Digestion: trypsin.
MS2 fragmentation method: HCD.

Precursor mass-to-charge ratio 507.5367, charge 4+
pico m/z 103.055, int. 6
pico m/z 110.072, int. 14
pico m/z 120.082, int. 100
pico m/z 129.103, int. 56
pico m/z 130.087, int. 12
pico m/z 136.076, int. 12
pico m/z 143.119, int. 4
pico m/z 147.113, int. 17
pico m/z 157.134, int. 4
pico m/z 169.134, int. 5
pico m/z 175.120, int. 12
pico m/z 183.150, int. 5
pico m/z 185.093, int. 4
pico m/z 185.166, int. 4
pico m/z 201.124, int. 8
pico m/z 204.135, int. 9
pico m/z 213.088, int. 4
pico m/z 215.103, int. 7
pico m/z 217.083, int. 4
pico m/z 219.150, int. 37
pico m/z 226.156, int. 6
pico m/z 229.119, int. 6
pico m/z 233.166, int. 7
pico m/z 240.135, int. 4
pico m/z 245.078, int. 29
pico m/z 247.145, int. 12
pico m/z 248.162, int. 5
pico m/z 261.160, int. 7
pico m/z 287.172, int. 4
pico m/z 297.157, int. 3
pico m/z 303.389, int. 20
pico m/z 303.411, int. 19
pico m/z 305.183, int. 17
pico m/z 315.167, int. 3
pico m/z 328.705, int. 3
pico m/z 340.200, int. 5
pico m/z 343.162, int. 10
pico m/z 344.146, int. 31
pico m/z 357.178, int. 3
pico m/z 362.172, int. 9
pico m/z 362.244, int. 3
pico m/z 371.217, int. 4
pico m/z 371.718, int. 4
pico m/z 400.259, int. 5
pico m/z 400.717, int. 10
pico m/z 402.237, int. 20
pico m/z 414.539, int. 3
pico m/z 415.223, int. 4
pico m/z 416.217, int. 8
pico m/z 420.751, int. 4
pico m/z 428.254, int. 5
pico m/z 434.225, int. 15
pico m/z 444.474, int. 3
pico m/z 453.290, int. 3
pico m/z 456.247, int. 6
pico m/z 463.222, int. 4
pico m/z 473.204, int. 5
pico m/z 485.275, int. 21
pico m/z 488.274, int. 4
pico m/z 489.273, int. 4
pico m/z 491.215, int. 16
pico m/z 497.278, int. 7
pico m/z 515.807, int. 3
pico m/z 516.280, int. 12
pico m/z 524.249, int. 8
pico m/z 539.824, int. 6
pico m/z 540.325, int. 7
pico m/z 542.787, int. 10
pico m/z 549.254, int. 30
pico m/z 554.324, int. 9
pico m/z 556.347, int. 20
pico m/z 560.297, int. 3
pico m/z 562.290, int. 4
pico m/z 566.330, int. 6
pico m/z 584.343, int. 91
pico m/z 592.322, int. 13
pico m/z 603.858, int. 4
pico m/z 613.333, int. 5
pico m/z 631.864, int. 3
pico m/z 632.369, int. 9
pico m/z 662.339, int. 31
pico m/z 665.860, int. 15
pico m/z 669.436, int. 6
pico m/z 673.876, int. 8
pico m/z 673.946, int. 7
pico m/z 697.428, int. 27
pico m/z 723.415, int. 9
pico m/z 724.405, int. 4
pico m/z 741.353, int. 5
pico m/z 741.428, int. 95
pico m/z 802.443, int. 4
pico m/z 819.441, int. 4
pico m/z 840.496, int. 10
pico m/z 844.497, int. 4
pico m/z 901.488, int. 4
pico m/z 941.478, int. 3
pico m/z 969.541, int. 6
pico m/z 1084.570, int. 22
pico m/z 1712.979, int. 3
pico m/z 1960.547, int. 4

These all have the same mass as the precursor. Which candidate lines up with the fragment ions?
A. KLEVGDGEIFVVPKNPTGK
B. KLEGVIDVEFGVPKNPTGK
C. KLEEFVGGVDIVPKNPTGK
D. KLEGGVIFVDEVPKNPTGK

Choice D (KLEGGVIFVDEVPKNPTGK).

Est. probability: 0.99
Peak identities: 120.082 imm(F), 129.103 y1-H2O, 130.087 y1-NH3, 147.113 y1, 201.124 internal-EV-CO, 204.135 y2, 215.103 internal-VD, 217.083 internal-DE-CO, 219.150 internal-FV-CO, 226.156 internal-PK, 229.119 internal-EV, 233.166 internal-IF-CO, 245.078 internal-DE, 247.145 internal-FV, 261.160 internal-IF, 287.172 y3-H2O, 305.183 y3, 340.200 internal-PKN, 343.162 internal-EGGV, 344.146 internal-VDE, 357.178 internal-LEGG, 362.172 internal-FVD, 371.217 y7 2+, 400.259 a4, 402.237 y4, 420.751 y8 2+, 428.254 b4, 485.275 b5, 491.215 internal-FVDE, 516.280 y5, 542.787 y10 2+, 556.347 a6, 566.330 b6-H2O, 584.343 b6, 592.322 y11 2+, 665.860 y12 2+, 669.436 a7, 697.428 b7, 723.415 y7-H2O, 724.405 y7-NH3, 741.428 y7, 840.496 y8, 844.497 b8, 969.541 y9, 1084.570 y10